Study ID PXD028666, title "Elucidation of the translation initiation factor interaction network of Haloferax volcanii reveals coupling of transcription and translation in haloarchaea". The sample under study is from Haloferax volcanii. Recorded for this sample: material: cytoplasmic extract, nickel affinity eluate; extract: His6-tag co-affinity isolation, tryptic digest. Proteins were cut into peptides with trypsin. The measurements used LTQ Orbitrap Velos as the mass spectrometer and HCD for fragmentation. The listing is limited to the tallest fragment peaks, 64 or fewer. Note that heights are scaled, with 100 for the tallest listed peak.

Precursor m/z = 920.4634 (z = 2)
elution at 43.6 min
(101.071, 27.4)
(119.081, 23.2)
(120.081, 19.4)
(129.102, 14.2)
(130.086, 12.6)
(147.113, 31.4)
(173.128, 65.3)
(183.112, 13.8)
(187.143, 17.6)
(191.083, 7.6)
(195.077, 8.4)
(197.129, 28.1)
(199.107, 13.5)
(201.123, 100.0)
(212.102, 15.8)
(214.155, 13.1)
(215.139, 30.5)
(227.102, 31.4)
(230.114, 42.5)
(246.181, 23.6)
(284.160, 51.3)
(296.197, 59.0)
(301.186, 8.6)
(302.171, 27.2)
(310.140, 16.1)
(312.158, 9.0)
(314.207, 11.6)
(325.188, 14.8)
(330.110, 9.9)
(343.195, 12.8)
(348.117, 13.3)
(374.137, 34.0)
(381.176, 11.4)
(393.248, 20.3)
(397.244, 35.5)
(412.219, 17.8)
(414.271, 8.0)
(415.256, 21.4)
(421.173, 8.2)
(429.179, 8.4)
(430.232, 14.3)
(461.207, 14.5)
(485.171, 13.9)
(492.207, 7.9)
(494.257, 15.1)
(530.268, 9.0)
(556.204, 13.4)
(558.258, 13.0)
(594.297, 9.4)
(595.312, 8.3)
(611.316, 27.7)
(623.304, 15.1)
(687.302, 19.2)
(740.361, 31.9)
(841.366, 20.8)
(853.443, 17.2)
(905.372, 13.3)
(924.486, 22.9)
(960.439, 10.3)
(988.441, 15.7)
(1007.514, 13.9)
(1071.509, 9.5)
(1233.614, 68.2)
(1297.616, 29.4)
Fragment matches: 147.113 -> y1 +K, 246.181 -> y2 +V, 393.248 -> y3 +F, 611.316 -> y4 +W(+31.99), 740.361 -> y5 +E, 853.443 -> y6 +L, 924.486 -> y7 +A, 1071.509 -> y8 +M(+15.99), 1297.616 -> y10 +PE, 201.123 -> b2 +LS, 314.207 -> b3 +L, 415.256 -> b4 +T, 129.102 -> y1-H2O, 130.086 -> y1-NH3, 594.297 -> y4-NH3, 1007.514 -> y8-CH4SO, 1233.614 -> y10-CH4SO, 183.112 -> b2-H2O, 296.197 -> b3-H2O, 397.244 -> b4-H2O, 173.128 -> a2, 187.143 -> LT-CO internal, 197.129 -> LT-H2O internal, 199.107 -> PE-CO internal, 212.102 -> TQ-H2O internal, 215.139 -> LT internal, 227.102 -> PE internal, 230.114 -> TQ internal, 284.160 -> SLT-H2O internal, 302.171 -> SLT internal, 325.188 -> LTQ-H2O internal, 330.110 -> EW(+31.99)-H2O internal, 343.195 -> LTQ internal, 348.117 -> EW(+31.99) internal, 374.137 -> PEM(+15.99) internal, 430.232 -> SLTQ internal, 461.207 -> EM(+15.99)AL internal, 558.258 -> PEM(+15.99)AL internal, 687.302 -> PEM(+15.99)ALE internal, 101.071 -> immonium Q, 120.081 -> immonium F
Plausible peptides:
- LSLTQPEM(+15.99)ALEW(+31.99)FVK	0.90
Modifications: oxidation on M8 and dioxidation on W12
Formula: C84H130N18O26S
Calculated mass: 1838.9124 Da
Precursor error: -0.1 ppm
Matched intensity: 79%
Precursor neutral mass: 1838.912 Da
Order not fixed by the main ion series: L1-S2, P6-E7